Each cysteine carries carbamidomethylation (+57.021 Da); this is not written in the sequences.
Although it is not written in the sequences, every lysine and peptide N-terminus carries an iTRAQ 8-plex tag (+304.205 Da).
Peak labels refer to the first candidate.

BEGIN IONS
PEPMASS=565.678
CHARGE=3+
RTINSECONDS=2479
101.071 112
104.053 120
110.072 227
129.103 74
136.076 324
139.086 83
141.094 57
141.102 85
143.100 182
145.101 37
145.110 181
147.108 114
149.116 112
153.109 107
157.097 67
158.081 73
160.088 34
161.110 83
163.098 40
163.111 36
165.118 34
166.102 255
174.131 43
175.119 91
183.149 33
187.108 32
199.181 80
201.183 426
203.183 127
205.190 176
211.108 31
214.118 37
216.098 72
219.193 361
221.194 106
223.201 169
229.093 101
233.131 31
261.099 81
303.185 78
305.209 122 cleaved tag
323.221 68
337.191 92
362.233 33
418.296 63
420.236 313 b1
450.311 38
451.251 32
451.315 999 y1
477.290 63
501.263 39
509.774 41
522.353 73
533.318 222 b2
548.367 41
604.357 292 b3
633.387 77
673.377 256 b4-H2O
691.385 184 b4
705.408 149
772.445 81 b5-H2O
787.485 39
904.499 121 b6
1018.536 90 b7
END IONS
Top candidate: DLASVNNLLK, very strong
Formula: C61[13C]14H131N19[15N]2O22
Calculated mass: 1694.0188 Da
Cleavages seen: 7 of 9
Measured neutral mass: 1694.012 Da

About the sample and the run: Proteins were digested with trypsin. The measurements were made on Q Exactive.